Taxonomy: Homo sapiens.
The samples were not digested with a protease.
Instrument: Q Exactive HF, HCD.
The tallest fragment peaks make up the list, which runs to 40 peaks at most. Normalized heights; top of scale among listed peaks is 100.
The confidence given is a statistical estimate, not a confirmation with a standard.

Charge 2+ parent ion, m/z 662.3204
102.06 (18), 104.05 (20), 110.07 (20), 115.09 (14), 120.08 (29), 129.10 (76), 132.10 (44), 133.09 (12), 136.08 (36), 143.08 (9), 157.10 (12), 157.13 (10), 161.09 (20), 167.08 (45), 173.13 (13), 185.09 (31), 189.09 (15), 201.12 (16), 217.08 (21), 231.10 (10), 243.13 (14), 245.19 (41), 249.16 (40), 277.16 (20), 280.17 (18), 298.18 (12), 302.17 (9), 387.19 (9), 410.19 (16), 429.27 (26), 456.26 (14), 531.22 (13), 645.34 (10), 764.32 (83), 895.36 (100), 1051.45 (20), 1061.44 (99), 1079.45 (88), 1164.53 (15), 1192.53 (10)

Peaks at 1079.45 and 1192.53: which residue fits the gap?
The residue mass of leucine or isoleucine (L/I) is 113.08, which matches the gap of 113.08.

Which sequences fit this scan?
#1 SEFREDMPSIL (prob. 99%)

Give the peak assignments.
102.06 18 E immonium
104.05 20 M immonium
110.07 20 ?
115.09 14 ?
120.08 29 F immonium
129.10 76 ?
132.10 44 y1
133.09 12 ?
136.08 36 ?
143.08 9 ?
157.10 12 internal-PS-CO
157.13 10 ?
161.09 20 ?
167.08 45 internal-PS-H2O
173.13 13 internal-SI-CO
185.09 31 internal-PS
189.09 15 a2
201.12 16 internal-SI
217.08 21 b2
231.10 10 ?
243.13 14 ?
245.19 41 y2
249.16 40 ?
277.16 20 ?
280.17 18 internal-PSI-H2O
298.18 12 internal-PSI
302.17 9 ?
387.19 9 ?
410.19 16 ?
429.27 26 y4
456.26 14 ?
531.22 13 b9-H2O++
645.34 10 ?
764.32 83 b6
895.36 100 b7
1051.45 20 a9
1061.44 99 b9-H2O
1079.45 88 b9
1164.53 15 a10
1192.53 10 b10

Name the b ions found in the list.
b2, b6, b7, b9 and b10.

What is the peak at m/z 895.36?
The ion b7 accounts for m/z 895.36: the first 7 residues (SEFREDM), charge 1+.